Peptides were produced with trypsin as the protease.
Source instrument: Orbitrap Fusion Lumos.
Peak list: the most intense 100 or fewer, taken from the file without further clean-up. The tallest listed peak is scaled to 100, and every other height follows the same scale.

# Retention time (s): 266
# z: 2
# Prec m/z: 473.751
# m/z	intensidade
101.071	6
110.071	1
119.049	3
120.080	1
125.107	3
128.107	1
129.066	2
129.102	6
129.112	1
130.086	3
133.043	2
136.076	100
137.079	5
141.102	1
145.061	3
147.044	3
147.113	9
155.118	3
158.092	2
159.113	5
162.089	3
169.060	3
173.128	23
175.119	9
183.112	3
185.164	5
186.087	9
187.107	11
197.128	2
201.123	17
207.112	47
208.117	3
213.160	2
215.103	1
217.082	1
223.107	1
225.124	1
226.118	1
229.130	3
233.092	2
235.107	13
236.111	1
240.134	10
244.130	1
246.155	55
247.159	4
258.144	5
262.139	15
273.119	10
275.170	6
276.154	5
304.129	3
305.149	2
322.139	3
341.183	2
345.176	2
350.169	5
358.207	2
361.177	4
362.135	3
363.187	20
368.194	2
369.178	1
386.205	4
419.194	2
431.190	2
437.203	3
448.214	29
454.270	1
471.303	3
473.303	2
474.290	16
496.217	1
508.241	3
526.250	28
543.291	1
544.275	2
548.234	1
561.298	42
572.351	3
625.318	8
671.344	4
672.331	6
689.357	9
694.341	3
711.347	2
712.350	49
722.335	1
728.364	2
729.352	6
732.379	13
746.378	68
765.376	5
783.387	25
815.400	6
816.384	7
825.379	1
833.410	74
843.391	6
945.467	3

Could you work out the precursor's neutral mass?
Computed: 945.487 Da. Method: (m/z − 1.00728) × 2.

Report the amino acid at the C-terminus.
Arginine, i.e. R.

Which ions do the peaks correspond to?
m/z 833.410: y8
m/z 746.378: y7
m/z 246.155: y2
m/z 561.298: y5
m/z 448.214: y4
m/z 173.128: a2
m/z 201.123: b2
m/z 240.134: b3-H2O
m/z 273.119: int(SGQ)
m/z 186.087: int(GQ)
m/z 689.357: y6
m/z 175.119: y1
m/z 816.384: y8-NH3
m/z 672.331: y6-NH3
m/z 729.352: y7-NH3
m/z 815.400: y8-H2O
m/z 101.071: imm(Q)
m/z 258.144: b3
m/z 386.205: b4
m/z 671.344: y6-H2O
m/z 247.159: y2 iso1
m/z 229.130: y2-NH3
m/z 145.061: int(SG)
m/z 183.112: b2-H2O
m/z 158.092: y1-NH3
m/z 431.190: y4-NH3
m/z 728.364: y7-H2O
m/z 358.207: a4
m/z 368.194: b4-H2O
m/z 544.275: y5-NH3
m/z 369.178: b4-NH3
m/z 543.291: y5-H2O
m/z 129.112: imm(R)

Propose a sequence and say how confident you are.
- LSGQLSDAR (confident, 99%)